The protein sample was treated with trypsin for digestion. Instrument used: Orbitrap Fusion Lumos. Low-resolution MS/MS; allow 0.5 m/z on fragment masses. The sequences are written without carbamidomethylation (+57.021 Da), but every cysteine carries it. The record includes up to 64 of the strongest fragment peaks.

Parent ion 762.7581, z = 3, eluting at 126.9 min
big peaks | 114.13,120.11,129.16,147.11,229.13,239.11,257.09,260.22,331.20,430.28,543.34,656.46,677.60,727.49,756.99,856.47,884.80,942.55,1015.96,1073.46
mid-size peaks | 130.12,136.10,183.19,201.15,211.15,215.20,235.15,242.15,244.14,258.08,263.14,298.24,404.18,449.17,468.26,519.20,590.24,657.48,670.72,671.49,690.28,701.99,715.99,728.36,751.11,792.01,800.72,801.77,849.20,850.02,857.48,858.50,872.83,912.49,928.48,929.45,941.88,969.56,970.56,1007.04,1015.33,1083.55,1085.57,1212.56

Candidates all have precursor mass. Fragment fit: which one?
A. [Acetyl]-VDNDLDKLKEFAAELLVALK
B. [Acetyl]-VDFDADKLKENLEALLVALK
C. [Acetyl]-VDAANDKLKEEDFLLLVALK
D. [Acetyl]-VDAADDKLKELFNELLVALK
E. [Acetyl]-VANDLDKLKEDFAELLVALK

B.

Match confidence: probable
Interpreted peaks:
mz,ion
147.11,y1
260.22,y2
331.20,y3
430.28,y4
543.34,y5
656.46,y6
727.49,y7
856.47,y8
969.56,y9
1083.55,y10
1212.56,y11
849.20,y15^2
884.80,y16^2
941.88,y17^2
1015.96,y18^2
677.60,y18^3
1073.46,y19^2
257.09,b2
404.18,b3
519.20,b4
590.24,b5
242.15,y2-H2O
239.11,b2-H2O
114.13,a1
229.13,a2
129.16,y1-H2O or b2^2
715.99,b12^2 or y19^3
929.45,b8-NH3 or b16^2
756.99,precursor-H2O^3
120.11,immonium F
657.48,y6 M+1
728.36,y7 M+1
857.48,y8 M+1
970.56,y9 M+1